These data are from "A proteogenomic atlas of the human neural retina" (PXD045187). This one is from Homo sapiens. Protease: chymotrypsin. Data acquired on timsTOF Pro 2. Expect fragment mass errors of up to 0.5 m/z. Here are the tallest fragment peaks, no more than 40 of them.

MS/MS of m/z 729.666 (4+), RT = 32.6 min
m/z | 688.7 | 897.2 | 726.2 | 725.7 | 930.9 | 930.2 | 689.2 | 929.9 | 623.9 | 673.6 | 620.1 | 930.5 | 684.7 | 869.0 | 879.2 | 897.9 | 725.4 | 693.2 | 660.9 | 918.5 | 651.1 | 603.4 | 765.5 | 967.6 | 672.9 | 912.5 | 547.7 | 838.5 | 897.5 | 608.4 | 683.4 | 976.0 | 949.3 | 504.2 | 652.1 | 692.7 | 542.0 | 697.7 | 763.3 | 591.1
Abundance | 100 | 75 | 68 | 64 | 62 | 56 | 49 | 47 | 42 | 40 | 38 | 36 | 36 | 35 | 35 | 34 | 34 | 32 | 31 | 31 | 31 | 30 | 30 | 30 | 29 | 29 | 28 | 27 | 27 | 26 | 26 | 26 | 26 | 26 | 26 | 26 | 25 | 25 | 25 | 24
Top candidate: KVGSAKPGLQKVVDVLDSIKTKGKSADF
Estimated probability: 90%
Formula: C130H223N35O40
Theoretical neutral mass: 2914.6492 Da
Matched intensity: 21%
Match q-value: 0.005
Protein match: Carbonic anhydrase 2 (CA2, P00918)
Organism: Homo sapiens
Observed mass: 2914.635 Da
Identified fragments: 542.0: y_15^3 | 547.7: b_11^2 or y_10^2 | 608.4: y_17^3 or b_18^3 | 688.7: b_20^3 | 838.5: b_9 | 897.2: y_26^3 | 976.0: y_18^2